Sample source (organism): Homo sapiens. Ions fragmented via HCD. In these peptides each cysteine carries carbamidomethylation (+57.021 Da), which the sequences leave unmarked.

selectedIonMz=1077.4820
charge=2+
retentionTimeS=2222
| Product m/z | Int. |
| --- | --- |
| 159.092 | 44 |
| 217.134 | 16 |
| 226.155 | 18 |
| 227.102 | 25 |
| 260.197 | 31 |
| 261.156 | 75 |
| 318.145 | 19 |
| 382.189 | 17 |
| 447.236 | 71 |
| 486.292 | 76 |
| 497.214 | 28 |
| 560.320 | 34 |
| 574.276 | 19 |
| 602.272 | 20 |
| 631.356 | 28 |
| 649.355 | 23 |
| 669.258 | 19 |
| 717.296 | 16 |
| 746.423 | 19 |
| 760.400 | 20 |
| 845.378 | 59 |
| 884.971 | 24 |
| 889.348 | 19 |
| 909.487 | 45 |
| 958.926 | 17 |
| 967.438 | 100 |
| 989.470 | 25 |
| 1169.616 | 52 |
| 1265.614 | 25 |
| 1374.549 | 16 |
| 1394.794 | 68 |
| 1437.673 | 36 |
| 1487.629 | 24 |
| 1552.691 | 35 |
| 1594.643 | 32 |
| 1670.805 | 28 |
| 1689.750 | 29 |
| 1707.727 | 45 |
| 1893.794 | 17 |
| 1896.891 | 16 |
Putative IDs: {"GYPFHDGDYLNDEALWNK": 0.99}
PTMs: none | Calculated mass: 2152.9490 Da | Error: +0.2 ppm | Protein: Transmembrane 4 L6 family member 4 (TM4SF4, P48230) | Position in protein: 128-145 | Measured neutral mass: 2152.949 Da | Order taken from the database: G1-Y2, G7-D8, Y9-L10, N11-D12, N17-K18
Annotated peaks: 159.092 [imm(W)], 261.156 [y2], 318.145 [b3], 382.189 [internal PFH], 447.236 [y3], 497.214 [internal PFHD], 560.320 [y4], 574.276 [a5], 602.272 [b5], 631.356 [y5], 669.258 [internal PFHDGD], 717.296 [b6], 760.400 [y6], 845.378 [y14^2+], 889.348 [b8], 958.926 [y16-NH3^2+], 967.438 [y16^2+], 989.470 [y8], 1265.614 [y10], 1437.673 [y12], 1552.691 [y13], 1594.643 [b14], 1689.750 [y14], 1707.727 [b15], 1893.794 [b16]